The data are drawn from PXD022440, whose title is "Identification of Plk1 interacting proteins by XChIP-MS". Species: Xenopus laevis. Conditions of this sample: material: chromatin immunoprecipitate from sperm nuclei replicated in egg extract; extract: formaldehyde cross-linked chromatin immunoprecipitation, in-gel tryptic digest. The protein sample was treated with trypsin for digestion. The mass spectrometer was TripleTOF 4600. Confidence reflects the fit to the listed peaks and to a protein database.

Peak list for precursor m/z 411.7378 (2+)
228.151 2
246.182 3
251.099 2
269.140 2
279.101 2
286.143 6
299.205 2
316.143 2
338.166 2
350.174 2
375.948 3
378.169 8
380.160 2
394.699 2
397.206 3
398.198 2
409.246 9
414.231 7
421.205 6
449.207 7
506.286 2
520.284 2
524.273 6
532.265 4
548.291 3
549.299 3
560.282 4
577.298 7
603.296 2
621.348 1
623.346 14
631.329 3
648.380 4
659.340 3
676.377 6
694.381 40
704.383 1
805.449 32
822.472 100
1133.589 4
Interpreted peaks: 246.182: y2; 286.143: AVD internal; 299.205: b3; 378.169: VDY internal; 397.206: b4-NH3; 409.246: y3; 414.231: b4; 449.207: AVDY internal; 524.273: y4; 560.282: b5-NH3; 577.298: b5; 623.346: y5; 659.340: b6-NH3; 676.377: b6; 694.381: y6; 822.472: parent
Candidates, best first:
* KAVDYVK | high, 99%
Mass error: -4.4 ppm
Intensity explained: 71%
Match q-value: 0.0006
Order taken from the database: none